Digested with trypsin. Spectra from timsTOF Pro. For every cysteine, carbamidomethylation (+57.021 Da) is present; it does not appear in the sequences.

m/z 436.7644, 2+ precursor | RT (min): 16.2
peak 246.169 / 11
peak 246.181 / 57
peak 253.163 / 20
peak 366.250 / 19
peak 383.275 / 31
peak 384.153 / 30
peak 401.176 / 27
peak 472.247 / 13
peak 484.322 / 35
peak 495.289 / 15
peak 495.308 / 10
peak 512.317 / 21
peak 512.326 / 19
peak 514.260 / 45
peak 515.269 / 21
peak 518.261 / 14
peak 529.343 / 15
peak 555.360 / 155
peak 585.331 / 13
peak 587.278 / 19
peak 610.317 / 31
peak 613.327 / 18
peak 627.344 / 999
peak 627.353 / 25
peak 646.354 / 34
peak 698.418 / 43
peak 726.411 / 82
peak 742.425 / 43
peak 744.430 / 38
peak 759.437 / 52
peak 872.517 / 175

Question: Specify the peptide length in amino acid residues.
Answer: 7 residues.

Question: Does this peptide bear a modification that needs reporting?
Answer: No modifications to list.

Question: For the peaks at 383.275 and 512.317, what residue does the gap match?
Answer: The gap equals 129.042 and corresponds to glutamate (E), which has a residue mass of 129.043.

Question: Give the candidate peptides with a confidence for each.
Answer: LLREDVK [99%]

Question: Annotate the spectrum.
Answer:
mz,ion
246.181,y2
646.354,y5
759.437,y6
383.275,b3
512.317,b4
627.344,b5
726.411,b6
366.250,b3-NH3
495.289,b4-NH3
610.317,b5-NH3
484.322,a4
698.418,a6
872.517,prec
401.176,internal-RED
514.260,internal-LRED